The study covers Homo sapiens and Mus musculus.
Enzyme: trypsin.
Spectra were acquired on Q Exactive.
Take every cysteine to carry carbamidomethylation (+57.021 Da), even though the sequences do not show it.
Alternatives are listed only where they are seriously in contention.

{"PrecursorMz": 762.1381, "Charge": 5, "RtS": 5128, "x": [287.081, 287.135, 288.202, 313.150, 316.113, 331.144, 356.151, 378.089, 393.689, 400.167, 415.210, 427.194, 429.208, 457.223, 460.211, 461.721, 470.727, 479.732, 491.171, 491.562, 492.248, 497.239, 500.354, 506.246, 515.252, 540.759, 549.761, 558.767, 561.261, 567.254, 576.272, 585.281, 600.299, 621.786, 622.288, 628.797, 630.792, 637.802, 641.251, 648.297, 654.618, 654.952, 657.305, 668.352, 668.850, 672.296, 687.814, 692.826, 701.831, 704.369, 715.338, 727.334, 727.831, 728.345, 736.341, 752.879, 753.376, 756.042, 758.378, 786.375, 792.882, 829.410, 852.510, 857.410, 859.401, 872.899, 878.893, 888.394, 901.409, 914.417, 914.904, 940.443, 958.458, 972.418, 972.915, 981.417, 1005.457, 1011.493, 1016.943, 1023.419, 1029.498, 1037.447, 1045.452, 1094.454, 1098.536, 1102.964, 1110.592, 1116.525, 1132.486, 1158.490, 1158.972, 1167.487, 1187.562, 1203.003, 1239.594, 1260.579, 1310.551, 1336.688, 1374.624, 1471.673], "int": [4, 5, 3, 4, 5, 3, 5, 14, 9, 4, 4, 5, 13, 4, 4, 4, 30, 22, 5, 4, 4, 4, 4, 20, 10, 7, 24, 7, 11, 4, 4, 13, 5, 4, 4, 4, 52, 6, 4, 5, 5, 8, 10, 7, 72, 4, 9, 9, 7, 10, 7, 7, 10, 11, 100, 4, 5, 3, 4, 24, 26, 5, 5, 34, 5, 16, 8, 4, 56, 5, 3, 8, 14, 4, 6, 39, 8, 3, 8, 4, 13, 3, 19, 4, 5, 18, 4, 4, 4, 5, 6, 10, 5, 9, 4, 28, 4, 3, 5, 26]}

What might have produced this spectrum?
{"SSERTPGAATASASGAAEDGACGCLPNPGTFEECHRK": "very high"}

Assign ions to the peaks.
int(ASGA) 287.14 | int(AED) 316.11 | int(GCL) 331.14 | int(CGC) 378.09 | b8(2+) 393.69 | b9(2+) 429.21 | b4 460.21 | b10-H2O(2+) 470.73 | b10(2+) 479.73 | int(CGCL) 491.17 | b11-H2O(2+) 506.25 | b11(2+) 515.25 | b12-H2O(2+) 549.76 | b12(2+) 558.77 | b5 561.26 | b13-H2O(2+) 585.28 | y4 600.30 | y10-H2O(2+) 621.79 | y10-H2O(2+)+i 622.29 | b14-H2O(2+) 628.80 | y10(2+) 630.79 | b14(2+) 637.80 | y16(3+) 654.62 | y16(3+)+i 654.95 | b15-H2O(2+) 657.31 | y11(2+) 687.81 | b16-H2O(2+) 692.83 | b16(2+) 701.83 | b7 715.34 | y12-H2O(2+) 727.33 | y12-NH3(2+) 727.83 | b17-H2O(2+) 728.35 | y12(2+) 736.34 | a8 758.38 | b8 786.38 | y13(2+) 792.88 | a9 829.41 | b9 857.41 | y14(2+) 872.90 | b20-H2O(2+) 878.89 | y15(2+) 901.41 | b21-NH3(2+) 914.90 | b10-H2O 940.44 | b10 958.46 | y16-H2O(2+) 972.42 | y16-NH3(2+) 972.92 | y16(2+) 981.42 | y7 1005.46 | b11-H2O 1011.49 | y17(2+) 1016.94 | b23-NH3(2+) 1023.42 | b11 1029.50 | y18(2+) 1045.45 | y19-NH3(2+) 1094.45 | y19(2+) 1102.96 | b12 1116.53 | y20-H2O(2+) 1158.49 | y20-NH3(2+) 1158.97 | y20(2+) 1167.49 | b13 1187.56 | y21(2+) 1203.00 | y10 1260.58 | y24(2+) 1310.55 | y11 1374.62 | y12 1471.67

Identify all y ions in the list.
y4, y7, y10, y11, y12, y13, y14, y15, y16, y17, y18, y19, y20, y21 and y24.

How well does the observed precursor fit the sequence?
Theory gives m/z 762.1369; the error is then +1.6 ppm.

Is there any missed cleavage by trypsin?
2; cleavage was missed after R4 and R36.

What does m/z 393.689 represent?
m/z 393.689 is assigned as b8(2+), that is, the first 8 residues (SSERTPGA), charge 2+.